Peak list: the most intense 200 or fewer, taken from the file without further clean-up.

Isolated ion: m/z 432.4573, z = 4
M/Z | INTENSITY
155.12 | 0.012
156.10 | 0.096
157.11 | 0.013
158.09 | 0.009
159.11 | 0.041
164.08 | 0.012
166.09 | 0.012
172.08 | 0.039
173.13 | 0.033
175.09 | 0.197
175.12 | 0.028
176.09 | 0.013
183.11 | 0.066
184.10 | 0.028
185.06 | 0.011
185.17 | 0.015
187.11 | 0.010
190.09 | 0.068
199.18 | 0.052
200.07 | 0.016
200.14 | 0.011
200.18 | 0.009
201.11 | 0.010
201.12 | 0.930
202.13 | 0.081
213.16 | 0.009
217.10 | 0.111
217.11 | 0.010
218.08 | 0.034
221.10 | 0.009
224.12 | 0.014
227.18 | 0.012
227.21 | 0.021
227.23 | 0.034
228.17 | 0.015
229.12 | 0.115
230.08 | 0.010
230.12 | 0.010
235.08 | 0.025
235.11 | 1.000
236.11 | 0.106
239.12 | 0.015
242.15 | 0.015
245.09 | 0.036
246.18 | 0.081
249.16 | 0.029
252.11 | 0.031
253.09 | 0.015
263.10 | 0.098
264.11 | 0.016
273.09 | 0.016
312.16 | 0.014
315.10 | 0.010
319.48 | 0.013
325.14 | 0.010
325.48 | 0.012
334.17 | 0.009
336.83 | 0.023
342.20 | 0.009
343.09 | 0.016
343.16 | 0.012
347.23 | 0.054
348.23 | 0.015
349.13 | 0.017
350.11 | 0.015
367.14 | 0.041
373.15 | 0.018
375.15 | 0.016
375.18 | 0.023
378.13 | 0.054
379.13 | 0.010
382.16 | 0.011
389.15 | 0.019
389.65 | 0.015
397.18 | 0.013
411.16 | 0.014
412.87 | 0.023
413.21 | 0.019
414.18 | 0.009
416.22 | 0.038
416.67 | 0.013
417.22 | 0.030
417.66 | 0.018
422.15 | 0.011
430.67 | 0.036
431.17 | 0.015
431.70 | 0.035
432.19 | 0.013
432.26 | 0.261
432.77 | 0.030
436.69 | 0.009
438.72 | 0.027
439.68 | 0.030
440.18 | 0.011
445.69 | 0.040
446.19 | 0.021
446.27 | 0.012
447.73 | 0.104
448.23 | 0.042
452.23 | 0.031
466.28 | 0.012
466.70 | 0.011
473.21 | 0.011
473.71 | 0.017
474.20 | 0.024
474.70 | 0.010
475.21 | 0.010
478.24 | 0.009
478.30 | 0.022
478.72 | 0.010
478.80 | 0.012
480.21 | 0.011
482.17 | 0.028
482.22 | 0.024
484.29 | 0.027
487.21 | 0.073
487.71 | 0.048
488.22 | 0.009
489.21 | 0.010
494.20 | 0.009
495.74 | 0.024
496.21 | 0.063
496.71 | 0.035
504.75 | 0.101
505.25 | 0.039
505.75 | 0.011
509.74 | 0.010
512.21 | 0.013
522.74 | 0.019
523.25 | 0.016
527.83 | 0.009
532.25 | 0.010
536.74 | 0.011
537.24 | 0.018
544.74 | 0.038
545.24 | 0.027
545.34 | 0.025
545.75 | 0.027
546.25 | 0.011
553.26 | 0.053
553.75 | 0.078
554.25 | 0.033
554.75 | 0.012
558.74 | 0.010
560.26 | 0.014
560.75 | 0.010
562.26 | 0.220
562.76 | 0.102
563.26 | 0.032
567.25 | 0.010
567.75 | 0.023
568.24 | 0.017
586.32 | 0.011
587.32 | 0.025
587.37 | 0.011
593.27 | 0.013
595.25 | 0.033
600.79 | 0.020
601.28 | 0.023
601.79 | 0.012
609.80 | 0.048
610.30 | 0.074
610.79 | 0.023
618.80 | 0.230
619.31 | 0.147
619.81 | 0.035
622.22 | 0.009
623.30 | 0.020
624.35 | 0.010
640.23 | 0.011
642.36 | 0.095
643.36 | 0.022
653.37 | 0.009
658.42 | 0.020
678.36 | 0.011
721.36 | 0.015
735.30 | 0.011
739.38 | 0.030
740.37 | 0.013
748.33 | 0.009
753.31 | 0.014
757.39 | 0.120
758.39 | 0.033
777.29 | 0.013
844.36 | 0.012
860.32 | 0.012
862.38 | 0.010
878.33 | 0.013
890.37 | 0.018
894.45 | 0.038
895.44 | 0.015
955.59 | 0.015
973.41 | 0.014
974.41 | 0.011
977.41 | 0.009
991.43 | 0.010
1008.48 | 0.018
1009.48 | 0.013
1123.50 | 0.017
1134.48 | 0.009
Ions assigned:
235.11 → a2
201.12 → internal TV
618.80 → y11^2
562.26 → y10^2
619.31 → y11^2 isotope
757.39 → y7
229.12 → internal DI
236.11 → a2 isotope
447.73 → y8^2
562.76 → y10^2 isotope
504.75 → y9^2
263.10 → b2
642.36 → y6
246.18 → y2
202.13 → internal TV isotope
553.75 → y10-NH3^2
610.30 → y11-NH3^2
183.11 → internal TV-H2O
378.13 → b3
347.23 → y3
553.26 → y10-H2O^2
199.18 → internal II-CO
609.80 → y11-H2O^2
448.23 → y8^2 isotope
367.14 → internal DNH
505.25 → y9^2 isotope
894.45 → y8
245.09 → b2-H2O
619.81 → y11^2 2nd isotope
758.39 → y7 isotope
173.13 → internal TV-CO
554.25 → y10-NH3^2 isotope
563.26 → y10^2 2nd isotope
252.11 → internal NH
739.38 → y7-H2O
482.17 → internal DNHD
438.72 → y8-H2O^2
484.29 → y4
495.74 → y9-H2O^2
375.18 → y10^3
412.87 → y11^3
336.83 → y9^3
643.36 → y6 isotope
413.21 → y11^3 isotope
1008.48 → y9
264.11 → b2 isotope
239.12 → internal TH
253.09 → internal HD
228.17 → y2-H2O
348.23 → y3 isotope
411.16 → internal HDGT
224.12 → internal NH-CO
397.18 → internal GTHT
1009.48 → y9 isotope
343.16 → internal IDN
227.18 → internal II
554.75 → y10-NH3^2 2nd isotope
466.28 → y4-H2O
505.75 → y9^2 2nd isotope
379.13 → b3 isotope
624.35 → y6-H2O
230.08 → internal DN
230.12 → internal DI isotope
221.10 → internal TH-H2O
342.20 → internal DII
200.18 → internal II-CO isotope
Candidate peptides:
#1 DFDIIDNHDGTHTVK, probability 99%
PTMs: none; Molecular formula: C74H111N21O27; Organism: Danio rerio; Observed mass: 1725.800 Da; Stretches of unproven order: D1-F2, G10-T11, V14-K15

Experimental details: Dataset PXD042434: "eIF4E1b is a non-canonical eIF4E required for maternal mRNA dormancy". Sample source (organism): Danio rerio. The enzyme used for digestion was trypsin. Precursors were fragmented using HCD.